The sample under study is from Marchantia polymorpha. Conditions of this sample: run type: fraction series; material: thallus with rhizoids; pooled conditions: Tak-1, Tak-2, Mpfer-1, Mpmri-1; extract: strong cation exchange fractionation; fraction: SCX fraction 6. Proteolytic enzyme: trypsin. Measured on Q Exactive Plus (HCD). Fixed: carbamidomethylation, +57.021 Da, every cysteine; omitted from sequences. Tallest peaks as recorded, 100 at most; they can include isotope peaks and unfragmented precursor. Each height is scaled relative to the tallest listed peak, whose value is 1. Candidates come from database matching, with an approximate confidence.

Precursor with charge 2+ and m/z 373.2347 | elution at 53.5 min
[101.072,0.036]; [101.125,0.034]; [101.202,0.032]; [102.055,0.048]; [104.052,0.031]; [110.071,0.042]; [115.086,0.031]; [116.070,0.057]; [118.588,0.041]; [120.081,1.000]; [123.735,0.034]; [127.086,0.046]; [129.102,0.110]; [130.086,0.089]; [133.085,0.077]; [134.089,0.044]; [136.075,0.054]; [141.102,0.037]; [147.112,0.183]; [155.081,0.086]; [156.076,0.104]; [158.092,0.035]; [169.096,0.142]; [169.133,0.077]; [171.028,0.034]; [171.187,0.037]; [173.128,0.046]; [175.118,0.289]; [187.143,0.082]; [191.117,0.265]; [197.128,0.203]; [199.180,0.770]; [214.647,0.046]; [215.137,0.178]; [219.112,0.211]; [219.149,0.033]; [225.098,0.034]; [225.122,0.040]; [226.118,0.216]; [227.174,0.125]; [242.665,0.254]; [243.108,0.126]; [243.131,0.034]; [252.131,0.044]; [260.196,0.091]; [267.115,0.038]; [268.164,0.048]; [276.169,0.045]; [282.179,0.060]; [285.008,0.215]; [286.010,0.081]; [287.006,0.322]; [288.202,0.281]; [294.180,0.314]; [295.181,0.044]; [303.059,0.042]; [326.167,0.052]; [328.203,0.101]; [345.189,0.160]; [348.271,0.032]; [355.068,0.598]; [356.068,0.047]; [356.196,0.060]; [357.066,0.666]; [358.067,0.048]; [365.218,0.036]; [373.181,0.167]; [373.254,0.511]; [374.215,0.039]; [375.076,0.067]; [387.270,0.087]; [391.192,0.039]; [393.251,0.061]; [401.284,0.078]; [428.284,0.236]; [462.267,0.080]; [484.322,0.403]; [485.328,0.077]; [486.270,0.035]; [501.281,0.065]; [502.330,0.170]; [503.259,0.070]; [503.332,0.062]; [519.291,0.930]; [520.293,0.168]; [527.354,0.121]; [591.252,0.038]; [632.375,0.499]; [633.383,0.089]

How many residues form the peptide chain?
Number of residues: 7.

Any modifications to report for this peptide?
None.

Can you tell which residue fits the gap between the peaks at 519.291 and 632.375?
A difference of 113.084 is observed; it matches leucine or isoleucine (L/I), residue mass 113.084.

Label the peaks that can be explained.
{"147.112": "y1 +K", "294.180": "y2 +F", "365.218": "y3 +A", "462.267": "y4 +P", "519.291": "y5 +G", "632.375": "y6 +L", "227.174": "b2 +LL", "129.102": "y1-H2O", "130.086": "y1-NH3", "276.169": "y2-H2O", "199.180": "a2", "226.118": "int(GPA)", "268.164": "int(LGP)", "120.081": "Imm-F", "295.181": "y2+i", "520.293": "y5+i", "633.383": "y6+i"}

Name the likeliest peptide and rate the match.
{"LLGPAFK": "firm, 99%"}

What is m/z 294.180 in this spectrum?
The ion y2 accounts for m/z 294.180: the last 2 residues (FK), charge 1+.

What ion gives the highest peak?
m/z 120.081 corresponds to Imm-F, i.e. the immonium ion of phenylalanine.

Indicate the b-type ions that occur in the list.
b2.

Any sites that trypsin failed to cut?
Count: 0.